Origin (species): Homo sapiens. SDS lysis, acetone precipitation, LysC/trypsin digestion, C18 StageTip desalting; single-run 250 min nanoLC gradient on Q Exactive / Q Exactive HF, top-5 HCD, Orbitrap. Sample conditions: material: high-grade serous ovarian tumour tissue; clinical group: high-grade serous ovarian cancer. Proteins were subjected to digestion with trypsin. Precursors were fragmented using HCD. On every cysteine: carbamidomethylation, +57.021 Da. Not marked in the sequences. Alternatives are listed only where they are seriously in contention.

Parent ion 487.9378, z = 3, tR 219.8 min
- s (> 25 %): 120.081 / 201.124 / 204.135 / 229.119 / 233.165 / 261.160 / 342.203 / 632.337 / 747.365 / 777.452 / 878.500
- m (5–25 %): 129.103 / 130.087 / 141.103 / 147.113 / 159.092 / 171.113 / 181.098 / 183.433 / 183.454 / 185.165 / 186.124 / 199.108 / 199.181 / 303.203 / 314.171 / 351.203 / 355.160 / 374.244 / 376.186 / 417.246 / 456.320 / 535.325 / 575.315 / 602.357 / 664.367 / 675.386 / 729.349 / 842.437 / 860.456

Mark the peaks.
147.113  y1+
204.135  y2+
303.203  y3+
417.246  y4+
575.315  y6+
632.337  y7+
747.365  y8+
860.456  y9+
229.119  b2+
342.203  b3+
602.357  b5+
129.103  y1-H2O+
130.087  y1-NH3+
186.124  y2-H2O+
729.349  y8-H2O+
842.437  y9-H2O+
201.124  a2+
233.165  internal-IF-CO
261.160  internal-IF
374.244  internal-IIF
120.081  imm. F

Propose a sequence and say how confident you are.
DIIFLLDGSANVGK (very high)

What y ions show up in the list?
y1, y2, y3, y4, y6, y7, y8 and y9.

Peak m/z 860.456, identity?
The signal at m/z 860.456 is annotated y9+: the last 9 residues (LDGSANVGK), charge 1+.